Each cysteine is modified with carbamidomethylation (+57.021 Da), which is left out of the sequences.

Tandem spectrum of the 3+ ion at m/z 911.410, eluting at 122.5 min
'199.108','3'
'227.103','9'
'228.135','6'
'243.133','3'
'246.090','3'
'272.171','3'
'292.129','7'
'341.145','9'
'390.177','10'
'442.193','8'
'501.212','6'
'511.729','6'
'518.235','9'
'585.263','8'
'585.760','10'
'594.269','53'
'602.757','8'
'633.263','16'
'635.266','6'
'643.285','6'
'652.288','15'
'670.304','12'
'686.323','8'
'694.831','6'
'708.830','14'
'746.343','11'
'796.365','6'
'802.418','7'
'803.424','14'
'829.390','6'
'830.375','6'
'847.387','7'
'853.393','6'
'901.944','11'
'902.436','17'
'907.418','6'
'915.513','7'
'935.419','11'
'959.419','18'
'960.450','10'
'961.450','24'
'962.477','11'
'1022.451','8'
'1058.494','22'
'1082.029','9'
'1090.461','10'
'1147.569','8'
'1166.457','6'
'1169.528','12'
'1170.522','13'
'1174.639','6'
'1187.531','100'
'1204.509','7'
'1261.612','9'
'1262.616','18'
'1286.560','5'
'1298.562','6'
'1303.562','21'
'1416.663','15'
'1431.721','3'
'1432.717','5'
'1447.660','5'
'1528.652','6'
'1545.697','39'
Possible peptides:
1. VSNTQYHEVMNLEPENTLDQHSF (99%)
Mods: none
Share of listed intensity explained: 70%
Organism: Homo sapiens
Measured neutral mass: 2731.208 Da
Fragment matches:
- 199.108: EP-CO internal
- 227.103: EP internal
- 228.135: NL internal
- 243.133: LE internal
- 246.090: MN internal
- 292.129: QY internal
- 341.145: PEN internal
- 390.177: y3
- 442.193: PENT internal
- 501.212: y4-NH3
- 518.235: y4
- 585.263: y10-H2O(2+)
- 585.760: y10-NH3(2+)
- 594.269: y10(2+)
- 633.263: y5
- 643.285: b11-H2O(2+)
- 652.288: b11(2+)
- 670.304: PENTLD internal
- 708.830: b12(2+)
- 746.343: y6
- 829.390: y7-H2O
- 830.375: b7
- 847.387: y7
- 959.419: b8
- 961.450: y8
- 1058.494: b9
- 1090.461: y9
- 1169.528: y10-H2O
- 1170.522: y10-H2O M+1
- 1187.531: y10
- 1286.560: b11-NH3
- 1298.562: y11-H2O
- 1303.562: b11
- 1416.663: b12
- 1528.652: b13-NH3
- 1545.697: b13

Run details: Species of origin: Homo sapiens. Sample conditions: material: cell lysate tryptic digest; method: 1D RP UHPLC-MS/MS, 240 min gradient. Frag. method: HCD.